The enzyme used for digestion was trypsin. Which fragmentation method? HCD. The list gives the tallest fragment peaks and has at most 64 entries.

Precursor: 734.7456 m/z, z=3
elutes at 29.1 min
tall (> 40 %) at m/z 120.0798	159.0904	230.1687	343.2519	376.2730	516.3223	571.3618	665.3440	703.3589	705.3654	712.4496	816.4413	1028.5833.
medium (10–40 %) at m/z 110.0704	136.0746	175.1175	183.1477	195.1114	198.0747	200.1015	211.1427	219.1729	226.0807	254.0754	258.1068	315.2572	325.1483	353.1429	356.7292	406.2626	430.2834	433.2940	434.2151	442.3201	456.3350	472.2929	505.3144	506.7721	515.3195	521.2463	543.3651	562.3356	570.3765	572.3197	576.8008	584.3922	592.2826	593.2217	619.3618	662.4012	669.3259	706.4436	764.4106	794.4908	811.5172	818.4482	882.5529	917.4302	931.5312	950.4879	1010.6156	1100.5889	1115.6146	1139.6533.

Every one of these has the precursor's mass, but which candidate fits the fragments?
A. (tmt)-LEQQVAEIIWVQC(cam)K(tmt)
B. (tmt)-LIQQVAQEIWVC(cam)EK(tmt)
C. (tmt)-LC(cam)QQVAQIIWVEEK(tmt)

B, (tmt)-LIQQVAQEIWVC(cam)EK(tmt). Ion matches (b and y): 3 for A, 13 for B and 3 for C.

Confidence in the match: confident, 99%
Matched peaks:
159.0904 → immonium W
230.1687 → cleaved tag
315.2572 → a1+
343.2519 → b1+
376.2730 → y1+
456.3350 → b2+
505.3144 → y2+
584.3922 → b3+
665.3440 → y3+
712.4496 → b4+
764.4106 → y4+
794.4908 → b5-NH3+
811.5172 → b5+
882.5529 → b6+
950.4879 → y5+
1010.6156 → b7+
1139.6533 → b8+